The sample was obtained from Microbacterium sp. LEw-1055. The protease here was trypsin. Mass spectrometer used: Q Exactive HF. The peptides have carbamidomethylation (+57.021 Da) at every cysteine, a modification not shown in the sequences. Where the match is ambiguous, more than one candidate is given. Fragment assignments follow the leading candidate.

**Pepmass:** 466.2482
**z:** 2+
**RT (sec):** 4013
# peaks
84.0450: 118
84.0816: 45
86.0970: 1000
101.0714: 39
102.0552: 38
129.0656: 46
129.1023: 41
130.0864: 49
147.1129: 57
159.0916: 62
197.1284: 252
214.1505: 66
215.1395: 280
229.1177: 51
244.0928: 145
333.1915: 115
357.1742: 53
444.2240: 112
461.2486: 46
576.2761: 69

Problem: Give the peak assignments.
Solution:
mz,ion
86.10,imm(L/I)
215.14,a_2
244.09,internal DQ
84.05,imm(E-H2O)
333.19,y_2
444.22,y_3-NH3
576.28,y_4
159.09,imm(W)
147.11,y_1
357.17,internal LDQ
229.12,internal LD
130.09,y_1-NH3
461.25,y_3
84.08,imm(K-NH3)
129.10,y_1-H2O
101.07,imm(Q)
102.06,a_1

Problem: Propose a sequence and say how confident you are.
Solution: ELLDQWK, high

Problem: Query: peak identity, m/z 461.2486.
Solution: The signal at m/z 461.2486 corresponds to y_3, namely the last 3 residues (QWK), charge 1+.